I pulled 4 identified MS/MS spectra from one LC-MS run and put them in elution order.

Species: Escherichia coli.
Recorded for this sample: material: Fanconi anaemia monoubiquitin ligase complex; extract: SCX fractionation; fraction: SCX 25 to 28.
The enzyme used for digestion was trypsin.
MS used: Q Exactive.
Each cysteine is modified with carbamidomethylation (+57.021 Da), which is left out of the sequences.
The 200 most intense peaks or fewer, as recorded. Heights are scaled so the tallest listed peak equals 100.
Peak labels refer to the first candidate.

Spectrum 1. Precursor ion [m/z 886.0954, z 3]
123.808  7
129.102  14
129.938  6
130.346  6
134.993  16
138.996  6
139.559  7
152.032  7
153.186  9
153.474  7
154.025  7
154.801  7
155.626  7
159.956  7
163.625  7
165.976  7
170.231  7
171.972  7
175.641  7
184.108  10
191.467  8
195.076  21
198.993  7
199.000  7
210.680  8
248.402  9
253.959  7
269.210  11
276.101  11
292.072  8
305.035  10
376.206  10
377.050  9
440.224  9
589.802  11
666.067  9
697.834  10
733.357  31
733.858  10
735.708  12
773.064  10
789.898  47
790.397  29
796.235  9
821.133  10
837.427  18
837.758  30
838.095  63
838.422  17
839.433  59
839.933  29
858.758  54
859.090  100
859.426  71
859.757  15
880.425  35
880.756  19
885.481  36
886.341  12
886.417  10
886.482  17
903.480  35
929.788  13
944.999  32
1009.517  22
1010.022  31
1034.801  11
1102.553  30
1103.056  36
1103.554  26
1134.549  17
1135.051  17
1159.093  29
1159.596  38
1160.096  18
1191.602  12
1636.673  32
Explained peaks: 440.224 -> y7(2+); 589.802 -> y10(2+); 697.834 -> y12(2+); 733.357 -> y13(2+); 789.898 -> y14(2+); 839.433 -> y15(2+); 903.480 -> y16(2+); 1134.549 -> y20(2+); 276.101 -> b2; 1102.553 -> y20-CH4SO(2+); 880.425 -> prec-NH3(3+); 733.858 -> y13(2+)+i; 790.397 -> y14(2+)+i; 839.933 -> y15(2+)+i; 880.756 -> prec-NH3(3+)+i; 1103.056 -> y20-CH4SO(2+)+i; 1103.554 -> y20-CH4SO(2+)+2i; 1135.051 -> y20(2+)+i
Peptide: QM(ox)LGEEM(ox)KVIASELGEERFSQGR, high, 90%
Mods: oxidation on M2 and oxidation on M7 | Precursor error: +0.4 ppm | Explained intensity: 31% | Source protein: Malate synthase A (aceB, P08997) | Order taken from the database: Q1-M2, G4-M7, S12-E13, L14-E16, E17-R23

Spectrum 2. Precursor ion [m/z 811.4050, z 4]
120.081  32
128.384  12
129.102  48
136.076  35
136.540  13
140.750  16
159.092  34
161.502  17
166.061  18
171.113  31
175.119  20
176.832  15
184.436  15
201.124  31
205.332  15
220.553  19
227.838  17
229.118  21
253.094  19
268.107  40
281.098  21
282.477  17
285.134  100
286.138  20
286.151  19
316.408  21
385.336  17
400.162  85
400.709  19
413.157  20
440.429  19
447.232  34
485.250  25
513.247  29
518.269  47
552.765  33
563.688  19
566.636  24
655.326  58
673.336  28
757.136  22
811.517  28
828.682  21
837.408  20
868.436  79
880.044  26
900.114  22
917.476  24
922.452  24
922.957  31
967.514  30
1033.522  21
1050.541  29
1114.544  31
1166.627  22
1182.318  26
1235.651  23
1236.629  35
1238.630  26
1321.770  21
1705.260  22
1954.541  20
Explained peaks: 175.119 -> y1; 447.232 -> y5; 518.269 -> y6; 655.326 -> y7; 868.436 -> y9; 967.514 -> y10; 1114.544 -> y11; 285.134 -> b2; 400.162 -> b3; 513.247 -> b4; 552.765 -> b10(2+); 673.336 -> b13(2+); 837.408 -> b17(2+); 922.452 -> b19(2+); 286.151 -> y3-NH3; 1050.541 -> y11-CH4SO; 1236.629 -> y12-CH4SO; 485.250 -> a4; 171.113 -> AV internal; 201.124 -> DI-CO internal; 229.118 -> DI internal; 253.094 -> HD internal; 286.138 -> DLG internal; 120.081 -> imm(F); 159.092 -> imm(W); 922.957 -> b19(2+)+i
Peptide: FHDIPNTAAHAVAAAADLGVWM(ox)VNVHASGGAR, high, 90%
Mods: oxidation on M22 | Precursor error: +2.1 ppm | Explained intensity: 55% | Source protein: Orotidine 5'-phosphate decarboxylase (pyrF, P58640) | Order taken from the database: F1-H2, P5-H10, A11-A13, A14-D17, L18-G19, V20-W21, N24-V25, S28-A31

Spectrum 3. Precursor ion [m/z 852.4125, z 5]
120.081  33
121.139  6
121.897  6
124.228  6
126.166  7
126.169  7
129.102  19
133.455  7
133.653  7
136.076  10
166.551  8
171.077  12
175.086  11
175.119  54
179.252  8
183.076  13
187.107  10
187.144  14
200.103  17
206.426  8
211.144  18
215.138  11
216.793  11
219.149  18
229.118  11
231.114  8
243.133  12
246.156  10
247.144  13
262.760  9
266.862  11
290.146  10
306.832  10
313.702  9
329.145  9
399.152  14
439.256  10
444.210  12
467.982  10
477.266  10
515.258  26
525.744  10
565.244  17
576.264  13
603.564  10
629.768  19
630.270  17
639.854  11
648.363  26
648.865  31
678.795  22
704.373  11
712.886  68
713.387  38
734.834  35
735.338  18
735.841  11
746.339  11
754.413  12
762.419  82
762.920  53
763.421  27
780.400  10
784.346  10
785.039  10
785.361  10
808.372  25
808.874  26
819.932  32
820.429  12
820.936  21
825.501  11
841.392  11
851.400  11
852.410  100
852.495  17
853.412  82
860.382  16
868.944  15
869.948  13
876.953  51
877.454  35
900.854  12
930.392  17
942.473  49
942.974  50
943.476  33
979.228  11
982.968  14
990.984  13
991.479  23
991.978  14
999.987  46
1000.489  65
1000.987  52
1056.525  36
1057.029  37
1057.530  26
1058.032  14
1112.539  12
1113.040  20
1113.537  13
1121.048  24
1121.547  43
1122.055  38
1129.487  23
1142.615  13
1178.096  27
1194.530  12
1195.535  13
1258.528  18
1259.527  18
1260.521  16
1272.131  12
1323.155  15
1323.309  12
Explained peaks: 175.119 -> y1; 290.146 -> y2; 515.258 -> y4; 477.266 -> y8(2+); 648.363 -> y12(2+); 712.886 -> y13(2+); 762.419 -> y14(2+); 819.932 -> y15(2+); 876.953 -> y16(2+); 942.473 -> y17(2+); 999.987 -> y18(2+); 1056.525 -> y19(2+); 1121.048 -> y20(2+); 200.103 -> b2; 746.339 -> b6; 860.382 -> b7; 1129.487 -> b10; 565.244 -> b10(2+); 1258.528 -> b11; 629.768 -> b11(2+); 734.834 -> b13(2+); 808.372 -> b14(2+); 639.854 -> y12-NH3(2+); 704.373 -> y13-NH3(2+); 990.984 -> y18-H2O(2+); 991.479 -> y18-NH3(2+); 1112.539 -> y20-NH3(2+); 183.076 -> b2-NH3; 1194.530 -> b11-CH4SO; 852.410 -> prec(5+); 187.144 -> TL-CO internal; 211.144 -> PI internal; 215.138 -> TL internal; 229.118 -> LD internal; 243.133 -> LE internal; 329.145 -> NDV internal; 399.152 -> PGDE internal; 120.081 -> imm(F); 630.270 -> b11(2+)+i; 648.865 -> y12(2+)+i; 713.387 -> y13(2+)+i; 735.338 -> b13(2+)+i; 735.841 -> b13(2+)+2i; 762.920 -> y14(2+)+i; 763.421 -> y14(2+)+2i; 808.874 -> b14(2+)+i; 820.429 -> y15(2+)+i; 820.936 -> y15(2+)+2i; 877.454 -> y16(2+)+i; 942.974 -> y17(2+)+i; 943.476 -> y17(2+)+2i; 991.978 -> y18-NH3(2+)+i; 1000.489 -> y18(2+)+i; 1000.987 -> y18(2+)+2i; 1057.029 -> y19(2+)+i; 1057.530 -> y19(2+)+2i; 1058.032 -> y19(2+)+3i; 1113.040 -> y20-NH3(2+)+i; 1113.537 -> y20-NH3(2+)+2i; 1121.547 -> y20(2+)+i; 1122.055 -> y20(2+)+2i; 1195.535 -> b11-CH4SO+i; 1259.527 -> b11+i; 1260.521 -> b11+2i
Peptide: AQGM(ox)WRNPGDEPIFTSTLELDMNDVEASLAGPKRPQDR, very high, 99%
Mods: oxidation on M4 | Precursor error: +1.0 ppm | Explained intensity: 72% | Source protein: Aconitate hydratase A (acnA, P25516) | Order taken from the database: A1-Q2, G3-R6, P8-D10, P12-I13, T15-L18, A27-A30, G31-R34, P35-Q36

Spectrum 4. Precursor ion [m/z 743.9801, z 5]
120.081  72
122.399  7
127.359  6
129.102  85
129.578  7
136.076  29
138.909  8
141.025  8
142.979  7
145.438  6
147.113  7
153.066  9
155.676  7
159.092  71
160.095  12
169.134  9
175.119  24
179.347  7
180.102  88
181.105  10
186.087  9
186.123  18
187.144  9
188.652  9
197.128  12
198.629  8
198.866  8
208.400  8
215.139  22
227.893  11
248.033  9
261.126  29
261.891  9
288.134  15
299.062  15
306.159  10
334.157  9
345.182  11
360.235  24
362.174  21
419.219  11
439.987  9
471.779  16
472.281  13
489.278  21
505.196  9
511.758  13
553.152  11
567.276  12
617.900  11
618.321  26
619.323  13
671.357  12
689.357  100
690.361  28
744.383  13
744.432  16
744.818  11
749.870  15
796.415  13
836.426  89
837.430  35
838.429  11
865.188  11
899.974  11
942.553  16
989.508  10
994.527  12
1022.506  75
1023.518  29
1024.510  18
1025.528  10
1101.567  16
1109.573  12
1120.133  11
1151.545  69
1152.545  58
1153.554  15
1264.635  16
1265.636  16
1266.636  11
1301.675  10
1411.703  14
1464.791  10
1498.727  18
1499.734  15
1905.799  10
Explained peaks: 175.119 -> y1; 360.235 -> y3; 489.278 -> y4; 618.321 -> y5; 689.357 -> y6; 345.182 -> y6(2+); 836.426 -> y7; 1022.506 -> y8; 511.758 -> y8(2+); 1151.545 -> y9; 1264.635 -> y10; 1411.703 -> y11; 1498.727 -> y12; 749.870 -> y12(2+); 261.126 -> b2; 362.174 -> b3; 1109.573 -> b21(2+); 567.276 -> y9-H2O(2+); 197.128 -> b2-CH4SO; 186.087 -> QG internal; 186.123 -> GK internal; 187.144 -> TL-CO internal; 215.139 -> TL internal; 306.159 -> WF-CO internal; 334.157 -> WF internal; 120.081 -> imm(F); 136.076 -> imm(Y); 159.092 -> imm(W); 160.095 -> imm(W)+i; 619.323 -> y5+i; 690.361 -> y6+i; 837.430 -> y7+i; 838.429 -> y7+2i; 1023.518 -> y8+i; 1152.545 -> y9+i; 1153.554 -> y9+2i; 1265.636 -> y10+i; 1266.636 -> y10+2i; 1499.734 -> y12+i
Peptide: LM(ox)TLEQGKPLAEAKGEISYAASFIEWFAEEGKR, high, 90%
Mods: oxidation on M2 | Precursor error: +1.0 ppm | Explained intensity: 63% | Source protein: Succinate-semialdehyde dehydrogenase [NADP(+)] GabD (gabD, P25526) | Order taken from the database: L1-M2, L4-A21, G31-K32